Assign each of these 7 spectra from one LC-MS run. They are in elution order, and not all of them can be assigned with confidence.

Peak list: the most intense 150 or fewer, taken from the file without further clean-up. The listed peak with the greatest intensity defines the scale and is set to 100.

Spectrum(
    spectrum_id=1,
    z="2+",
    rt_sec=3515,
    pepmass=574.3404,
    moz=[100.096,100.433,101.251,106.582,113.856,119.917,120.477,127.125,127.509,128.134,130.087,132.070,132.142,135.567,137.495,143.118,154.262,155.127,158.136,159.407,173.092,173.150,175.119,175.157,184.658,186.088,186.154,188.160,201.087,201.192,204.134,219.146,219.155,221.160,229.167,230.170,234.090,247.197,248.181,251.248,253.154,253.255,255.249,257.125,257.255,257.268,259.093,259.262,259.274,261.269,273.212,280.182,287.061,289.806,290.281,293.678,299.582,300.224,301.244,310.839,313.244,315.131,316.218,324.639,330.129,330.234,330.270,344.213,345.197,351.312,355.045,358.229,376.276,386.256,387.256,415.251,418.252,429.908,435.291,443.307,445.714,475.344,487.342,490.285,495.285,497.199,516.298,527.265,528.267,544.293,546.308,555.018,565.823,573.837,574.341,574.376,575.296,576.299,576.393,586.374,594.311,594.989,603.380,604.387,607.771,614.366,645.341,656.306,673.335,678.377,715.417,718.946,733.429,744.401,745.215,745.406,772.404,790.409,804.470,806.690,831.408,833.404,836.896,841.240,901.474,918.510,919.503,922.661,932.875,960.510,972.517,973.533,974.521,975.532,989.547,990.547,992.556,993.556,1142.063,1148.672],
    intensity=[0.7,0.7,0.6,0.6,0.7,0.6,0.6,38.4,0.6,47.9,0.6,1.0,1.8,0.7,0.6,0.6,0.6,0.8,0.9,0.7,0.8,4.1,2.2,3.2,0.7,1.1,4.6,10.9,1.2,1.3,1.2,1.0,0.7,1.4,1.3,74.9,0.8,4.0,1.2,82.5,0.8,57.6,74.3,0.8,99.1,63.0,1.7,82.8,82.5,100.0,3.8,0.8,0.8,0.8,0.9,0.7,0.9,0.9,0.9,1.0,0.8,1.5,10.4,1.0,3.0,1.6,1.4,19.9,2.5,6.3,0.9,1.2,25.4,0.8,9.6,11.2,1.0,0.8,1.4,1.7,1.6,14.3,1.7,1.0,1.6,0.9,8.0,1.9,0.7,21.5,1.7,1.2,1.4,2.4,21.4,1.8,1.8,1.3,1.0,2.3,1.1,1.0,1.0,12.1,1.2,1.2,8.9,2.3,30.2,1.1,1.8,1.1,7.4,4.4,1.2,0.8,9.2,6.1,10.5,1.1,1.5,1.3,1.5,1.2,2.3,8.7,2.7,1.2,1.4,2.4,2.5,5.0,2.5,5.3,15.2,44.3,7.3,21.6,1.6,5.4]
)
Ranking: unassigned

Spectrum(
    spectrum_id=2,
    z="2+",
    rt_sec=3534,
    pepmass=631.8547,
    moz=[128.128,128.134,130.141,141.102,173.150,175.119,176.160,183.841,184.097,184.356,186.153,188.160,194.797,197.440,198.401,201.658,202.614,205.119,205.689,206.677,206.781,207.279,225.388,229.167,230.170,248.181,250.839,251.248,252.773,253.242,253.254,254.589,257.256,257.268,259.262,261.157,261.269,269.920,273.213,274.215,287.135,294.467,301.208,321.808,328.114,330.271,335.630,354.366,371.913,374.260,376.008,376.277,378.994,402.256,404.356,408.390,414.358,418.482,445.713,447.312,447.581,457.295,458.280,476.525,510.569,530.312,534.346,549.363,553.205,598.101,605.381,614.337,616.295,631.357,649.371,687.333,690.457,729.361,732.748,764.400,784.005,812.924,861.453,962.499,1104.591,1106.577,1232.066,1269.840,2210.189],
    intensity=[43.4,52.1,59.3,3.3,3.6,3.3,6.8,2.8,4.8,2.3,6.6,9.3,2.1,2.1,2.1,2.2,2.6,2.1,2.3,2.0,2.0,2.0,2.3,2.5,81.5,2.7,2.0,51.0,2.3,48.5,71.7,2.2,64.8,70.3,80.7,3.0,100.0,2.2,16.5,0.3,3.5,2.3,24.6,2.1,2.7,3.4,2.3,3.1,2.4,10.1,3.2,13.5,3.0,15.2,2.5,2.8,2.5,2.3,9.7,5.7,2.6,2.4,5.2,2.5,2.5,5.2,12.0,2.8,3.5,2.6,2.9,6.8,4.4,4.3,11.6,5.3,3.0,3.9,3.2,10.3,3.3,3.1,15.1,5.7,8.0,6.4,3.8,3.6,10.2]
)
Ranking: {"[TMT6plex]-ATPN[Deamidated]DSAK[TMT6plex]": "confident, 99%"}
Labelled peaks: 376.277 -> y1, 447.312 -> y2, 534.346 -> y3, 649.371 -> y4, 764.400 -> y5, 861.453 -> y6, 962.499 -> y7, 301.208 -> b1, 402.256 -> b2, 614.337 -> b4, 729.361 -> b5, 273.213 -> a1, 374.260 -> a2, 230.170 -> cleaved tag, 128.128 -> reporter, 128.134 -> reporter, 130.141 -> reporter, 274.215 -> a1 M+1

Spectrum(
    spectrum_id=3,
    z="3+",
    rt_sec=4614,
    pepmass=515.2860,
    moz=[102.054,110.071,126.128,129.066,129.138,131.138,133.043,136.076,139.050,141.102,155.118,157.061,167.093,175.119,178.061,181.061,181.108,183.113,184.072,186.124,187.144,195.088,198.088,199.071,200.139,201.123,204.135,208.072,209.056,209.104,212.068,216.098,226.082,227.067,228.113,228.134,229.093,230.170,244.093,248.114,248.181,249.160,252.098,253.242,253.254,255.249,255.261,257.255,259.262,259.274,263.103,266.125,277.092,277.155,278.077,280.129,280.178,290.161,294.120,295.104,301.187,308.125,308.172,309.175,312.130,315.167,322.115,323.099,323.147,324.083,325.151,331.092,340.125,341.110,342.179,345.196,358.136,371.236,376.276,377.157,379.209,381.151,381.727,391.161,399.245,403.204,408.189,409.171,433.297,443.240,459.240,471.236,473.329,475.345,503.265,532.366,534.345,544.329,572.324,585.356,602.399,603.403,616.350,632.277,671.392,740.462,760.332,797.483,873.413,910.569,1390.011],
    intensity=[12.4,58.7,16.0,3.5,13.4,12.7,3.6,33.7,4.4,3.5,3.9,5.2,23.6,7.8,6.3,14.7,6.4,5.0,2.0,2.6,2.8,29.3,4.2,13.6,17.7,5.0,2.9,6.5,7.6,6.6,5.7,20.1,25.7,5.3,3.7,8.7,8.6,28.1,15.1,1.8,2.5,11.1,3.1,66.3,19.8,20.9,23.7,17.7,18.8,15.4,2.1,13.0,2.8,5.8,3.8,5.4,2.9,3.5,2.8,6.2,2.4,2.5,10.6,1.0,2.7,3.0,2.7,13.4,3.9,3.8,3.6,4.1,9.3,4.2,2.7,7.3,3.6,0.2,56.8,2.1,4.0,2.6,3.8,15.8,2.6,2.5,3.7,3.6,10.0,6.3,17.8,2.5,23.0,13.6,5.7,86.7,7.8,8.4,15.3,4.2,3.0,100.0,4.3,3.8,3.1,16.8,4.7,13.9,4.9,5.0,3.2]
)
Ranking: {"ENNIYLGHAGVK[TMT6plex]": "confident, 99%"}
Labelled peaks: 376.276 -> y1, 475.345 -> y2, 532.366 -> y3, 603.403 -> y4, 740.462 -> y5, 797.483 -> y6, 399.245 -> y6++, 910.569 -> y7, 244.093 -> b2, 358.136 -> b3, 226.082 -> b2-H2O, 227.067 -> b2-NH3, 340.125 -> b3-H2O, 341.110 -> b3-NH3, 102.054 -> a1, 216.098 -> a2, 129.066 -> int. AG, 167.093 -> int. GH-CO, 181.108 -> int. HA-CO, 195.088 -> int. GH, 200.139 -> int. NI-CO, 209.104 -> int. HA, 228.134 -> int. NI, 229.093 -> int. NN, 249.160 -> int. IY-CO, 266.125 -> int. GHA, 277.155 -> int. IY, 308.172 -> int. LGH, 323.147 -> int. GHAG, 342.179 -> int. NNI, 379.209 -> int. LGHA, 471.236 -> int. YLGH, 110.071 -> Imm-H, 136.076 -> Imm-Y, 230.170 -> cleaved tag, 126.128 -> reporter, 129.138 -> reporter, 131.138 -> reporter, 309.175 -> int. LGH M+1

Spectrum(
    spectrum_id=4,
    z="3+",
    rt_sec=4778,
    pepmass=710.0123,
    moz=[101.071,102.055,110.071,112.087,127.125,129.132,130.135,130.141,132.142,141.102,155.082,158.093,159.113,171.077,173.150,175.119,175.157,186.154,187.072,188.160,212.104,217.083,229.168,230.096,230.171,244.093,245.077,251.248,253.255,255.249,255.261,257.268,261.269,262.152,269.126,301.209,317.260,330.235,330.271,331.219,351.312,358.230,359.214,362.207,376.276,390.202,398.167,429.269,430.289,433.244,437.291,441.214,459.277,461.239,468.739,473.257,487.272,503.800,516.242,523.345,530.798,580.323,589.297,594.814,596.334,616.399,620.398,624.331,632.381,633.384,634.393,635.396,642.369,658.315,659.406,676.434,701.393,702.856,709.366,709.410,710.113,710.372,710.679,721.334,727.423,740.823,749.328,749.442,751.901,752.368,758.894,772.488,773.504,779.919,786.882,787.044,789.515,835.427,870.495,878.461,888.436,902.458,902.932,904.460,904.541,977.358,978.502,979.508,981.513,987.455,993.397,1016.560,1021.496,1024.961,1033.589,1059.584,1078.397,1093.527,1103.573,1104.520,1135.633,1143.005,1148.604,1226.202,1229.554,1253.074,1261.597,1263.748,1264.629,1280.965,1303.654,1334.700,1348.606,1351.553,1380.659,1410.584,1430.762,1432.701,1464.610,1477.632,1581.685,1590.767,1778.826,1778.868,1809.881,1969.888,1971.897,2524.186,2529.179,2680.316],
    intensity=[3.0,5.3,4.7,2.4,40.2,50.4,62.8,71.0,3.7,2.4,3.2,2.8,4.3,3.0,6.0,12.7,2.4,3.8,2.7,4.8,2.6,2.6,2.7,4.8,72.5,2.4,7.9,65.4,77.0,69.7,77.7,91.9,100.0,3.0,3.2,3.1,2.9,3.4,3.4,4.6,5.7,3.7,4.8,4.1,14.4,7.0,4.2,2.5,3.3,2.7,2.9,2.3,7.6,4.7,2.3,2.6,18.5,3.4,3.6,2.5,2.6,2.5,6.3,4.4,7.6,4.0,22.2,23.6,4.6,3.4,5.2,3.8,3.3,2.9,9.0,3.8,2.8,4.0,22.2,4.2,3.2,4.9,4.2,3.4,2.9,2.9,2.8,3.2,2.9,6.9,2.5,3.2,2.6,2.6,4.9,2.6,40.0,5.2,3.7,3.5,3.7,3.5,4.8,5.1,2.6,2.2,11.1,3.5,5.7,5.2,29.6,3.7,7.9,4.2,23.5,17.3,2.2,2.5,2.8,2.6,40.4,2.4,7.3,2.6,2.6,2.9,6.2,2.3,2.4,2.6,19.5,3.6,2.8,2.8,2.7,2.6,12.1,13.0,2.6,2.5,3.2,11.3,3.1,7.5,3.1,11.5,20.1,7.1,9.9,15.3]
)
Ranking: {"[TMT6plex]-C[Carbamidomethyl]AQC[Carbamidomethyl]EN[Deamidated]ERTEPFK[TMT6plex]": "likely, 75%", "none of these": "unlikely, 25%"}
Labelled peaks: 376.276 -> y1, 523.345 -> y2, 620.398 -> y3, 749.442 -> y4, 503.800 -> y6++, 1135.633 -> y7, 390.202 -> b1, 461.239 -> b2, 589.297 -> b3, 749.328 -> b4, 993.397 -> b6, 362.207 -> a1, 433.244 -> a2, 721.334 -> a4, 101.071 -> Imm-Q, 102.055 -> Imm-E, 112.087 -> Imm-R-NH3, 230.171 -> cleaved tag, 127.125 -> reporter, 129.132 -> reporter, 130.135 -> reporter, 130.141 -> reporter

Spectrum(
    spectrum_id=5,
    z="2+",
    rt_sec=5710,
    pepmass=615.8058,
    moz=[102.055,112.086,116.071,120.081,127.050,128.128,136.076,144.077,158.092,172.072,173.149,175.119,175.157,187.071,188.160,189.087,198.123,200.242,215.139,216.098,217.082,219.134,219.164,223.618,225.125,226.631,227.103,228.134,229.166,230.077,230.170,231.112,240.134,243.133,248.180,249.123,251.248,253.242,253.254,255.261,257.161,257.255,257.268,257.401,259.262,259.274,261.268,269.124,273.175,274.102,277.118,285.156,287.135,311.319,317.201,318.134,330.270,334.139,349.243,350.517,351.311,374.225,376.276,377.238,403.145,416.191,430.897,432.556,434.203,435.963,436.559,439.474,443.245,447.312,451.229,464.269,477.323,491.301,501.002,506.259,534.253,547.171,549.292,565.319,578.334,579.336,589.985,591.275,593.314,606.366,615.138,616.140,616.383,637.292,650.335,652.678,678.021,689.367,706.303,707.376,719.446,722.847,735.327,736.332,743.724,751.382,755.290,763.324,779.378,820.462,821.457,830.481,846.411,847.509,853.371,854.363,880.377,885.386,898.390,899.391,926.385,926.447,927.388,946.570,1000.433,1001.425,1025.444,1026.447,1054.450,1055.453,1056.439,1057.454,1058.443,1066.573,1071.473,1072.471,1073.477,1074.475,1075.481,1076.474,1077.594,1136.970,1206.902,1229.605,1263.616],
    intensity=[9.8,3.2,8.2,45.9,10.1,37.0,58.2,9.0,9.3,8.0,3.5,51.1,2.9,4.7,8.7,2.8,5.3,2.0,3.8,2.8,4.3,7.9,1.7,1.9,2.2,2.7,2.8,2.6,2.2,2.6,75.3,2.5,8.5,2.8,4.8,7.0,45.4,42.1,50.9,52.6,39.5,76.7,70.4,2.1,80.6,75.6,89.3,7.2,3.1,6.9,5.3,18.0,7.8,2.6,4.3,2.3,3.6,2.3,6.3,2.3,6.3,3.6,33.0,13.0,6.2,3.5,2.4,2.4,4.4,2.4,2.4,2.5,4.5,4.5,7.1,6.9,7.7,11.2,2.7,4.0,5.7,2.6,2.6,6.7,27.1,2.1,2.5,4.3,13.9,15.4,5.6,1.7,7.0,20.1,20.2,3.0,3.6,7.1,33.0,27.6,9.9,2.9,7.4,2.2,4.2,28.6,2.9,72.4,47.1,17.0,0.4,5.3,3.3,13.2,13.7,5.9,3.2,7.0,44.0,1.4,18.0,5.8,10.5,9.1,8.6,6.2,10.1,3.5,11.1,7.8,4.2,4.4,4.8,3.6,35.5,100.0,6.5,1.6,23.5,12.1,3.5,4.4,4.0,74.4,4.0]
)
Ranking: {"[TMT6plex]-FSEGEFER with an M+1 precursor": "likely, 80%", "none of these": "unlikely, 20%"}
Labelled peaks: 175.119 -> y1, 451.229 -> y3, 637.292 -> y5, 853.371 -> y7, 377.238 -> b1, 464.269 -> b2, 593.314 -> b3, 650.335 -> b4, 779.378 -> b5, 926.447 -> b6, 158.092 -> y1-NH3, 287.135 -> y2-NH3, 434.203 -> y3-NH3, 349.243 -> a1, 565.319 -> a3, 751.382 -> a5, 1229.605 -> p, 102.055 -> Imm-E, 112.086 -> Imm-R-NH3, 120.081 -> Imm-F, 230.170 -> cleaved tag, 128.128 -> reporter

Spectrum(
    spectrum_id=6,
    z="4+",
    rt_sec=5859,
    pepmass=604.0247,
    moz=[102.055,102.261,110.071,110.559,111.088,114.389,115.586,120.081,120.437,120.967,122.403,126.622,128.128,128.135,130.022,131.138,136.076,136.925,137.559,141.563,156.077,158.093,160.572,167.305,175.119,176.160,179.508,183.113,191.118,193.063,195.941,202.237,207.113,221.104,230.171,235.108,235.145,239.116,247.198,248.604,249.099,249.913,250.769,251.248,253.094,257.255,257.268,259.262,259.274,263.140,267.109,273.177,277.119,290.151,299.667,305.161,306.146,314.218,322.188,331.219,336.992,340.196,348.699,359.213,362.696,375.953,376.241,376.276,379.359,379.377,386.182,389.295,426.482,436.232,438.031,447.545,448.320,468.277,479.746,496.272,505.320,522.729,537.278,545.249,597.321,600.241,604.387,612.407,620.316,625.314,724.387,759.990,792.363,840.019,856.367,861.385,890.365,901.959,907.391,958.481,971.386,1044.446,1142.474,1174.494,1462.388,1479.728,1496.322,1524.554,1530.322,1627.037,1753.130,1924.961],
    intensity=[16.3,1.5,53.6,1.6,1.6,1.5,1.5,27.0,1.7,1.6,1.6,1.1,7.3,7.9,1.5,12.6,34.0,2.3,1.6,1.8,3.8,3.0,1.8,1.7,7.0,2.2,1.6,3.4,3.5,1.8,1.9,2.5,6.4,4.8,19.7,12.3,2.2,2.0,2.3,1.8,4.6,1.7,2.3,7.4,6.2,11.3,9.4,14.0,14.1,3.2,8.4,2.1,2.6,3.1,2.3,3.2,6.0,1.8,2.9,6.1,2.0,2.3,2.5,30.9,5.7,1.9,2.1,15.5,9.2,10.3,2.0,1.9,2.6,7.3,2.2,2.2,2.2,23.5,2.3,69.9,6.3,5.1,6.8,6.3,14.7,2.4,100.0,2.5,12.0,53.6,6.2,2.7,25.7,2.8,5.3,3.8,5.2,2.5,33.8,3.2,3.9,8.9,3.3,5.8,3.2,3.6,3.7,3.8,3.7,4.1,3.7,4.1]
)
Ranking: {"[TMT6plex]-Q[Deamidated]HEVYAAFEHN[Deamidated]GDM[Oxidation]TNFR": "confident, 99%"}
Labelled peaks: 175.119 -> y1, 322.188 -> y2, 436.232 -> y3, 537.278 -> y4, 856.367 -> y7, 971.386 -> y8, 359.213 -> b1, 496.272 -> b2, 625.314 -> b3, 724.387 -> b4, 362.696 -> b4++, 958.481 -> b6, 479.746 -> b6++, 158.093 -> y1-NH3, 305.161 -> y2-NH3, 620.316 -> y5-CH4SO, 792.363 -> y7-CH4SO, 907.391 -> y8-CH4SO, 1044.446 -> y9-CH4SO, 331.219 -> a1, 468.277 -> a2, 597.321 -> a3, 207.113 -> int. YA-CO, 235.108 -> int. YA, 235.145 -> int. VY-CO, 239.116 -> int. HE-CO, 249.099 -> int. HE-H2O, 253.094 -> int. HN[Deamidated], 263.140 -> int. VY, 267.109 -> int. HE, 277.119 -> int. FE, 290.151 -> int. AAF, 306.146 -> int. YAA, 102.055 -> Imm-E, 110.071 -> Imm-H, 120.081 -> Imm-F, 136.076 -> Imm-Y, 230.171 -> cleaved tag, 128.128 -> reporter, 128.135 -> reporter, 131.138 -> reporter

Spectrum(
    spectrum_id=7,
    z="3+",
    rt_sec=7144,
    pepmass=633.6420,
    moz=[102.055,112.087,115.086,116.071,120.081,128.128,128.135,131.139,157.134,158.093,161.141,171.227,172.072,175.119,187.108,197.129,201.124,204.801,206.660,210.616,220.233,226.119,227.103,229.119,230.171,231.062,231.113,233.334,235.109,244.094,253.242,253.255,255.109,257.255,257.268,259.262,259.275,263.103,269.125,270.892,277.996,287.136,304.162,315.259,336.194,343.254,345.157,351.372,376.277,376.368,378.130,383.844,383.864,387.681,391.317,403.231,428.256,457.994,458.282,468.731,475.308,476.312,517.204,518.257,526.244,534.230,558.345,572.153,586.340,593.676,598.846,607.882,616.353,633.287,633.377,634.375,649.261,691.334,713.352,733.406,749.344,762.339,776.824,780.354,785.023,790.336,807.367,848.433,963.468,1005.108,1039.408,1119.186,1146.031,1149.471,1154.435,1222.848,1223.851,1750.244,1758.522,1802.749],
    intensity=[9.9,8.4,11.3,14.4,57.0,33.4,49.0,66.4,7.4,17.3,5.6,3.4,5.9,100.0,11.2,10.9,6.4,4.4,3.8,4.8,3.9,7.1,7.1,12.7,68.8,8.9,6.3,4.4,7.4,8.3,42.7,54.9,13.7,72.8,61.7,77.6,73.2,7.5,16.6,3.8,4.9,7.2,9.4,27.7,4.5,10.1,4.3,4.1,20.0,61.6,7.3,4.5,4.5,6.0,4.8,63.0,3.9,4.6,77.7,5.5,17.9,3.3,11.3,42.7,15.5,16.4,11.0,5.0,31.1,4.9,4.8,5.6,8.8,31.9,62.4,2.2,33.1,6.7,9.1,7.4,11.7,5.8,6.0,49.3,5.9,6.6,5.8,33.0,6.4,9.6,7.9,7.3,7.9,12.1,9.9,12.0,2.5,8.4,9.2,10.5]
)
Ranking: {"[TMT6plex]-LDQFDN[Deamidated]RFDDVER": "confident, 99%"}
Labelled peaks: 175.119 -> y1, 304.162 -> y2, 403.231 -> y3, 518.257 -> y4, 780.354 -> y6, 468.731 -> y7++, 526.244 -> y8++, 343.254 -> b1, 458.282 -> b2, 586.340 -> b3, 733.406 -> b4, 848.433 -> b5, 963.468 -> b6, 691.334 -> b9++, 158.093 -> y1-NH3, 287.136 -> y2-NH3, 762.339 -> y6-H2O, 315.259 -> a1, 558.345 -> a3, 378.130 -> int. FDN[Deamidated], 534.230 -> int. FDN[Deamidated]R, 102.055 -> Imm-E, 112.087 -> Imm-R-NH3, 120.081 -> Imm-F, 230.171 -> cleaved tag, 128.128 -> reporter, 128.135 -> reporter, 131.139 -> reporter

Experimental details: The specimen is from Mytilus galloprovincialis. Experimental condition: material: oocytes; multiplexed conditions: seawater control, DMSO 1.5 M, ethylene glycol 1.5 M, each cryoprotectant with flash freezing or monitored slow freezing; fraction: 2. Protease: trypsin. Analysis was carried out on LTQ Orbitrap Elite.